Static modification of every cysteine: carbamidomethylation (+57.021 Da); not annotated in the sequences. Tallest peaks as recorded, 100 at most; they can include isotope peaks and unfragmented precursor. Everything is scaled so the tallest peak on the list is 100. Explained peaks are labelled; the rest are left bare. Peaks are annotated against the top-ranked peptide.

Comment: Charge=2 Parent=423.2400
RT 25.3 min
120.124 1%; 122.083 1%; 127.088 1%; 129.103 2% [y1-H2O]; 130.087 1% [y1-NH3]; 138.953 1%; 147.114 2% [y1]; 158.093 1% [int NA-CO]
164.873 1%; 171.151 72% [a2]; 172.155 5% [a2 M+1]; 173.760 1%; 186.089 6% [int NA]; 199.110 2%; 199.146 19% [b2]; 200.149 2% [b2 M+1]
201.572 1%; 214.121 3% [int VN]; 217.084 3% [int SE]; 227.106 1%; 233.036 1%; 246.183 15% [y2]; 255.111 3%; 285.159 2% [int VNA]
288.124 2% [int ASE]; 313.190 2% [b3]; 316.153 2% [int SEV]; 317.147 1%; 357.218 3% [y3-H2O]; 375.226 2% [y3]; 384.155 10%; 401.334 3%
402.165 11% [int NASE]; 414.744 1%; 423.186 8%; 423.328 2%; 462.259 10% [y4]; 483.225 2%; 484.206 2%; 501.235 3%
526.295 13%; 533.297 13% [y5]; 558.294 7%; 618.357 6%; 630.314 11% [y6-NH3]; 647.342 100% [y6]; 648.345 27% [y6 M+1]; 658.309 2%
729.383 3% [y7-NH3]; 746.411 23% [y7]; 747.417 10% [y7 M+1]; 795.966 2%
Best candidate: VVNASEVK (firm)
Modifications: none; Theoretical neutral mass: 844.4654 Da; Precursor mass error: +0.0 ppm; Bonds covered: 7 of 7; Species: Homo sapiens; Neutral mass: 844.465 Da; Order not shown by the fragments: none

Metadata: Source organism: Homo sapiens. The digest was prepared with trypsin. Fragmentation: HCD.